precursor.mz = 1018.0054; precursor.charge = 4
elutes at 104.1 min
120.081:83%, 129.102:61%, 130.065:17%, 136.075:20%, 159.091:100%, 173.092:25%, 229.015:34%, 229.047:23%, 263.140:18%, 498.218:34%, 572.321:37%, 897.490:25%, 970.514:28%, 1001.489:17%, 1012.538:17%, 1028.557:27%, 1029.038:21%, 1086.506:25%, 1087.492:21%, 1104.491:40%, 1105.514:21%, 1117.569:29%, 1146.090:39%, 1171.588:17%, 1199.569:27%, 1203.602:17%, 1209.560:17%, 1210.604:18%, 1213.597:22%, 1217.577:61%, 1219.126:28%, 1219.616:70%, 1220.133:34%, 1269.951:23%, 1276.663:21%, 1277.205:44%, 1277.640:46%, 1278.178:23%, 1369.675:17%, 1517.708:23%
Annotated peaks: {"y2": 263.140, "y23++": 1276.663, "y33+++": 1199.569, "b5": 572.321, "b11": 1104.491, "b12": 1217.577, "b14": 1517.708, "y17-H2O++": 970.514, "y22-H2O++": 1219.126, "y22-NH3++": 1219.616, "b11-H2O": 1086.506, "b11-NH3": 1087.492, "int. PDGID": 498.218, "immonium F": 120.081, "immonium W": 159.091}
Best match: KC(+57.02)IAVGESDGSIWNPDGIDPKELEDFKLQHGSILGFP
Conf.: weak, 60%
Other candidates: something else (weak, 40%)
Measured neutral mass: 4067.992 Da

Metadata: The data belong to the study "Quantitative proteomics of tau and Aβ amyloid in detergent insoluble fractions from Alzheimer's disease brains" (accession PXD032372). The sample material stems from Homo sapiens. Recorded for this sample: material: frontal cortex; clinical group: Alzheimer's disease. The protein sample was treated with Lys-N for digestion. MS/MS on Orbitrap Eclipse, fragmentation by HCD.